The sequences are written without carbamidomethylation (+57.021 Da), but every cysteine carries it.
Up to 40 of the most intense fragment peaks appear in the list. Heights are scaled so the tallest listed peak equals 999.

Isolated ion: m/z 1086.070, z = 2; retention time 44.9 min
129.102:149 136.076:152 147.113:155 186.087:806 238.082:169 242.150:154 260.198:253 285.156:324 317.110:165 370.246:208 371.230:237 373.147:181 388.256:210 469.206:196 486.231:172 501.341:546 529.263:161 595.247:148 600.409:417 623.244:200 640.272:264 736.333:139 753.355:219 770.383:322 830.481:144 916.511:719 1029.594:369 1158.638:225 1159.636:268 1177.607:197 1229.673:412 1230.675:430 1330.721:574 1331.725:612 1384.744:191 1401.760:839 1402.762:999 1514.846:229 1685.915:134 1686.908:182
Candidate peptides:
* ANVSNGNIATAEISNDVLQLK - 99%
Modifications: none
Formula: C91H155N27O34
Share of listed intensity explained: 89%
Backbone bonds with an ion: 15 of 20
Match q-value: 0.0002
Observed mass: 2170.125 Da
Residues the ladder does not order: A1-N2, S4-N5, G6-N7, S14-D16
Fragment matches: 1402.762 is y13 isotope; 1401.760 is y13; 186.087 is b2; 916.511 is y8; 1331.725 is y12 isotope; 1330.721 is y12; 501.341 is y4; 1230.675 is y11 isotope; 600.409 is y5; 1229.673 is y11; 1029.594 is y9; 285.156 is b3; 770.383 is b8; 1159.636 is y10 isotope; 640.272 is b7-NH3; 260.198 is y2; 371.230 is y3-NH3; 1514.846 is y14; 1158.638 is y10; 753.355 is b8-NH3; 388.256 is y3; 370.246 is y3-H2O; 469.206 is b5-NH3; 1384.744 is y13-NH3; 1686.908 is y16 isotope; 373.147 is internal-SNGN; 486.231 is b5; 317.110 is internal-SND; 147.113 is y1; 242.150 is internal-LQ; 129.102 is y1-H2O; 1685.915 is y16

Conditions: The sample was obtained from Prevotella intermedia ATCC 25611 = DSM 20706. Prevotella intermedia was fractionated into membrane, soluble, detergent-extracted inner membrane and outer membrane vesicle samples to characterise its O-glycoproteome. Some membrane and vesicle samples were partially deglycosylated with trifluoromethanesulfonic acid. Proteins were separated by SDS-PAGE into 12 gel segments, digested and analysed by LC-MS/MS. Sample conditions: strain: ATCC 25611. enzyme=trypsin. The spectra were recorded on Orbitrap Fusion Lumos.